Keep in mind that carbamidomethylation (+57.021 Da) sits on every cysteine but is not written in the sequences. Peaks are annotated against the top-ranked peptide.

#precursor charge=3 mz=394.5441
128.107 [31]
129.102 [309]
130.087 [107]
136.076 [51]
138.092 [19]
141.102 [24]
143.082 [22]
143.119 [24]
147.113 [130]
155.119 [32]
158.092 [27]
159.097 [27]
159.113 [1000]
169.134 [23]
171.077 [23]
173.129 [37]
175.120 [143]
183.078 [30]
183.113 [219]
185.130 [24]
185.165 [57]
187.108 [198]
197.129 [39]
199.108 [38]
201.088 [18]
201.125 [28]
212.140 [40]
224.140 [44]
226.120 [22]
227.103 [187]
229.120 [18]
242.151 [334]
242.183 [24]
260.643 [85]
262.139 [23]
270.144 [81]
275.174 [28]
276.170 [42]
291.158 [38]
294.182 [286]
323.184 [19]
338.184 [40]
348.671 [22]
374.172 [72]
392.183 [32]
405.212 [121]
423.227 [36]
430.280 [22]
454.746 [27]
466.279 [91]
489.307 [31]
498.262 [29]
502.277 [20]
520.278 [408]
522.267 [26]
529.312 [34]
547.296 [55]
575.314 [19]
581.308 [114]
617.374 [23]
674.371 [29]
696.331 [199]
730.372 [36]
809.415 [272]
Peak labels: y1 = 175.120 | y2 = 338.184 | y3 = 466.279 | y4 = 581.308 | y4++ = 291.158 | y5 = 696.331 | y5++ = 348.671 | y6 = 809.415 | y6++ = 405.212 | y7++ = 454.746 | y8++ = 498.262 | b2 = 187.108 | y1-NH3 = 158.092 | a2 = 159.113 | LD-CO internal = 201.125 | LD internal = 229.120 | imm(Y) = 136.076
Best match: SVSVLDDKYR
Estimated confidence: near certain
PTMs: none
Mass error: +1.4 ppm
Explained intensity: 42%
Cleavages seen: 8 of 9
Neutral mass: 1180.610 Da

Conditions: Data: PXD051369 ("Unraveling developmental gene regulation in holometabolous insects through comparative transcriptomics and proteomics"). Species: Bombyx mori. Experimental condition: material: whole animal; time: pupa, day 3 post-pupation; stage: pupa. The digest was prepared with trypsin. Tandem mass spectra were obtained on Orbitrap Exploris 480 by means of HCD fragmentation.